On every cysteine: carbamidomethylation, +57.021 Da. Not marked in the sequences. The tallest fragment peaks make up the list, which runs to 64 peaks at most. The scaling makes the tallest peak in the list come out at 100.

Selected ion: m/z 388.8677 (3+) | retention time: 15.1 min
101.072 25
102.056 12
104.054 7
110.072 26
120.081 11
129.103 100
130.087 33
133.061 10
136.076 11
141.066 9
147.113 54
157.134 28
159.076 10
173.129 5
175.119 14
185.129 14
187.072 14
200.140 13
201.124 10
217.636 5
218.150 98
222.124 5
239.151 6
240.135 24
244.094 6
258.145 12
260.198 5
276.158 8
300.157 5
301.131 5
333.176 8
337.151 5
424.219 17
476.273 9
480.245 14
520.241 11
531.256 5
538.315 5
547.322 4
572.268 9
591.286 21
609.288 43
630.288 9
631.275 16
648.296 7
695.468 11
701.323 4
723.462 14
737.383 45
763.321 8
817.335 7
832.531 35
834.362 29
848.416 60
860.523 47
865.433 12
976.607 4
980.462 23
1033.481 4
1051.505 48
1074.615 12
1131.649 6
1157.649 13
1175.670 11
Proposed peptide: IADQKEFDAK
Confidence: high
PTMs: none; Molecular formula: C51H81N13O18; Mass error: -0.8 ppm; Matched intensity: 64%; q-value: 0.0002; Protein's organism: Acanthamoeba castellanii; Precursor neutral mass: 1163.581 Da; Residues the ladder does not order: none
Peak labels: 101.072 immonium Q; 102.056 immonium E; 120.081 immonium F; 129.103 y1-18; 130.087 y1-17; 147.113 y1; 157.134 a2; 159.076 int(AD-28); 185.129 b2; 187.072 int(AD); 200.140 y2-18; 201.124 y2-17; 218.150 y2; 240.135 int(KE-18); 244.094 int(DQ); 258.145 int(KE); 300.157 b3; 333.176 y3; 424.219 y7-18^2; 480.245 y4; 520.241 int(KEFD); 609.288 y5; 737.383 y6; 848.416 y7-17; 865.433 y7; 980.462 y8; 1051.505 y9

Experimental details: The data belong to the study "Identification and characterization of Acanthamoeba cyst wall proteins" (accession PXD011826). The sample is from Acanthamoeba castellanii str. Neff. The protein sample was treated with trypsin for digestion.